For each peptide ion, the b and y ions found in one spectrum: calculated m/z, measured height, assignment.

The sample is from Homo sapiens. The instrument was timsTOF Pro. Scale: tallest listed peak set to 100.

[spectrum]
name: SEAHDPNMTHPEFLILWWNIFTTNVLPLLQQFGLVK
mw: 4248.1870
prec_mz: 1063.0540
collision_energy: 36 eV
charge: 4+
Product m/z,Height,annotation
246.181,87,y2
359.265,90,y3
540.205,72,b5
571.850,63,y10^2
628.392,56,y11^2
691.414,54,y6
734.948,85,y13^2
751.301,45,b7
803.851,60,b14^2
819.472,30,y7
860.393,100,b15^2
882.341,16,b8
909.530,50,y16^2
916.935,77,b16^2
1009.975,84,b17^2
1142.693,89,y10
1160.036,82,b19^2
1216.578,40,b20^2
1255.777,7,y11
1354.846,54,y12
1448.182,31,b24^2

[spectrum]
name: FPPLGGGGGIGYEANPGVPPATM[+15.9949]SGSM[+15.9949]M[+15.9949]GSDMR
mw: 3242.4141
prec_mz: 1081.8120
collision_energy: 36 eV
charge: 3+
Product m/z,Height,annotation
565.240,47,y5
712.275,3,y6
802.315,100,y15^2
928.886,32,y18^2
1003.364,22,y9
1073.542,14,b12
1273.621,20,b14
1387.664,9,b15
1640.807,6,b18

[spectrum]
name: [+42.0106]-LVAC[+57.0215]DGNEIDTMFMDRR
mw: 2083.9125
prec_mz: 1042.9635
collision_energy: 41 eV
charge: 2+
Product m/z,Height,annotation
577.287,100,y4
855.396,35,y6
1071.471,8,y8
1184.555,31,y9
1313.598,41,y10

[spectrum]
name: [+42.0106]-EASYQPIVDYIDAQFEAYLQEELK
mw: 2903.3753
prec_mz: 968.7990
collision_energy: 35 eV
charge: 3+
Product m/z,Height,annotation
518.282,75,y4
646.341,43,y5
699.351,100,y11^2
759.425,19,y6
848.925,87,y14^2
993.525,48,y8
1397.695,77,y11

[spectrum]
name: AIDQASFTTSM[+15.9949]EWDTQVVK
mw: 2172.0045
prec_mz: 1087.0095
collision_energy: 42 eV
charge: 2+
Product m/z,Height,annotation
586.283,50,b6
689.383,97,y6
733.352,81,b7
834.399,19,b8
1298.557,100,b12

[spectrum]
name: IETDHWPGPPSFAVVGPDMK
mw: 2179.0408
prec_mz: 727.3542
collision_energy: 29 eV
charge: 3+
Product m/z,Height,annotation
278.153,23,y2
373.199,62,y7^2
468.714,72,b8^2
490.233,6,y4
517.241,86,b9^2
547.254,44,y5
565.767,69,b10^2
596.267,22,b5
609.283,31,b11^2
622.821,93,y12^2
646.323,51,y6
682.817,66,b12^2
699.858,53,y14^2
718.336,65,b13^2
745.391,49,y7
767.870,81,b14^2
782.347,74,b6
816.428,100,y8
817.404,39,b15^2
879.400,27,b7
936.421,35,b8
951.955,79,b18^2
963.497,20,y9
969.464,24,y18^2
1017.475,43,b19^2
1033.986,51,y19^2
1050.529,41,y10
1147.582,14,y11
1217.559,46,b11

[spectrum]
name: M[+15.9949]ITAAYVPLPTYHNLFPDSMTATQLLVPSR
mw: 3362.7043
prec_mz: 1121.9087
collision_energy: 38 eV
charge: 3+
Product m/z,Height,annotation
261.127,86,b2
359.204,79,y3
504.249,100,b5
571.356,58,y5
667.312,63,b6
766.380,45,b7
812.499,24,y7
973.498,91,b17^2
976.517,67,b9
984.584,29,y9
1194.604,36,y21^2
1299.673,45,y23^2
1397.185,16,b25^2

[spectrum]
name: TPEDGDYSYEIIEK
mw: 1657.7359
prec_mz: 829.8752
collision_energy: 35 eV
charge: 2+
Product m/z,Height,annotation
199.108,58,b2
276.155,61,y2
328.150,54,b3
389.239,61,y3
443.177,56,b4
500.199,51,b5
502.324,69,y4
615.226,34,b6
631.366,28,y5
778.289,45,b7
794.429,31,y6
865.321,100,b8
881.461,56,y7
1028.384,40,b9
1044.525,17,y8
1157.427,28,b10
1159.552,25,y9
1216.573,8,y10
1270.511,25,b11
1331.600,28,y11
1460.643,15,y12